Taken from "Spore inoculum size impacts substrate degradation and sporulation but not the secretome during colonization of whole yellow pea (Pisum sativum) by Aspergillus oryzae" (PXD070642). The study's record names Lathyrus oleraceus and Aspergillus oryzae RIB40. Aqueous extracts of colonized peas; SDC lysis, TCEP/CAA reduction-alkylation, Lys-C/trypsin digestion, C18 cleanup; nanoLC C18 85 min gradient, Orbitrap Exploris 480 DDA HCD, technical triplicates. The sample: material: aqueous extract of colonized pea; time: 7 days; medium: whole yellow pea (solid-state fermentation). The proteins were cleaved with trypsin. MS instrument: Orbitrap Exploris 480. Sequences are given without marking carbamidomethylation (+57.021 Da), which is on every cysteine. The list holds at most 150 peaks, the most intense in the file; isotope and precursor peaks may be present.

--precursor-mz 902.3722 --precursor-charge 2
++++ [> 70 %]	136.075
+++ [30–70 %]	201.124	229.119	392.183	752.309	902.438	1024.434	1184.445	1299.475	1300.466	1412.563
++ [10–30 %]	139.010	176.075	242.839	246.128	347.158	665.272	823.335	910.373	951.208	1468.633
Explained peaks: y7 (665.272), y8 +S (752.309), y9 +A (823.335), y10 +S (910.373), y11 +N (1024.434), y12 +C (1184.445), y13 +D (1299.475), y14 +L (1412.563), b2 +DL (229.119), b3 +Y (392.183), a2 (201.124), Imm-Y (136.075)
Suggested sequence: DLYLDCNSASSDGDGSK (prob. 99%)
Chemical formula: C71H110N20O33S | Calculated monoisotopic mass: 1802.7265 Da | Explained intensity: 72% | Bond coverage: 9 of 16 | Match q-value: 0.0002 | Protein: DNA, SC005 (AO090005000326, Q2USR2) | Organism: Aspergillus oryzae